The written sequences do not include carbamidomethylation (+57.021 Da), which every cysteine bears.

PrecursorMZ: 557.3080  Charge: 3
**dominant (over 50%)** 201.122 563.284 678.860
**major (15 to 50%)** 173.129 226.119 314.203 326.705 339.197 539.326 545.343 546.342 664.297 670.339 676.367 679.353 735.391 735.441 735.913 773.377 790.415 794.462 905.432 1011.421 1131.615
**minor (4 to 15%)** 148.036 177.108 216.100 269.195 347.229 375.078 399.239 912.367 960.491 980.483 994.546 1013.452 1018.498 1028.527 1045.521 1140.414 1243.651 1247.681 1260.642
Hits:
- SLLPQLLDNLSNTNK (0.99)
Formula: C72H124N20O25
Monoisotopic mass: 1668.9046 Da
Share of listed intensity explained: 62%
Bonds covered: 8 of 14
Neutral mass: 1668.902 Da
Stretches of unproven order: S1-L2, P4-Q5, S11-K15
Ions assigned: y5+ = 563.284; y12++ = 678.860; b2+ = 201.122; y8+ = 905.432; b3+ = 314.203; a2+ = 173.129; b5+ = 539.326; y13++ = 735.391; y10+ = 1131.615; int PQ = 226.119; y12-NH3++ = 670.339; y6+ = 676.367; y7-NH3+ = 773.377; y7+ = 790.415; b9+ = 994.546; y9+ = 1018.498

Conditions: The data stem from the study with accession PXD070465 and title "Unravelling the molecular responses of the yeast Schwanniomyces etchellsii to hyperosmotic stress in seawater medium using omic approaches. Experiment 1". Sample details: organism: Schwanniomyces etchellsii; strain: CECT 11406; material: yeast cells. The digesting enzyme was trypsin. Mass spectrometer used: TripleTOF 6600+.